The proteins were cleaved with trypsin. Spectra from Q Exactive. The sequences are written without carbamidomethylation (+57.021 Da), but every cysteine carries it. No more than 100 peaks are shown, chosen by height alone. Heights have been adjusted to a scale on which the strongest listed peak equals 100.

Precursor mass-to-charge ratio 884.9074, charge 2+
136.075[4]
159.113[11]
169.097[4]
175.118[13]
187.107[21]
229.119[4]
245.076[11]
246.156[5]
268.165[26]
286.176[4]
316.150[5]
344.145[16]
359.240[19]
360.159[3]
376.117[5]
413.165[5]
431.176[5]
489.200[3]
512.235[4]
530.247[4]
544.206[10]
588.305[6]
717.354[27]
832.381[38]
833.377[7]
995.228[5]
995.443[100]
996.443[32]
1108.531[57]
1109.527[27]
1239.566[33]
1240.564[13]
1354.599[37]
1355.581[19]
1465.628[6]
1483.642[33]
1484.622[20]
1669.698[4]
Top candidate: VSVEDMLYDENDIAR
Chance of being right: 99%
Formula: C74H117N19O29S
Calculated mass: 1767.7985 Da
Precursor mass error: +1.0 ppm
Intensity explained: 90%
Bonds covered: 12 of 14
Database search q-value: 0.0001
Source protein: Cleavage and polyadenylation specificity factor (SHCRBa_261_M16_R_400, A0A059Q140)
Precursor neutral mass: 1767.800 Da
Peak identities: 175.12 y1, 246.16 y2, 359.24 y3, 588.31 y5, 717.35 y6, 832.38 y7, 995.44 y8, 1108.53 y9, 1239.57 y10, 1354.60 y11, 1483.64 y12, 187.11 b2, 286.18 b3, 530.25 b5, 1465.63 y12-H2O, 169.10 b2-H2O, 268.17 b3-H2O, 512.24 b5-H2O, 159.11 a2, 229.12 int VE, 245.08 int ED, 316.15 int SVE, 344.15 int VED, 360.16 int DML, 376.12 int EDM, 431.18 int SVED, 489.20 int EDML, 136.08 immonium Y, 833.38 y7 13C, 996.44 y8 13C, 1109.53 y9 13C, 1240.56 y10 13C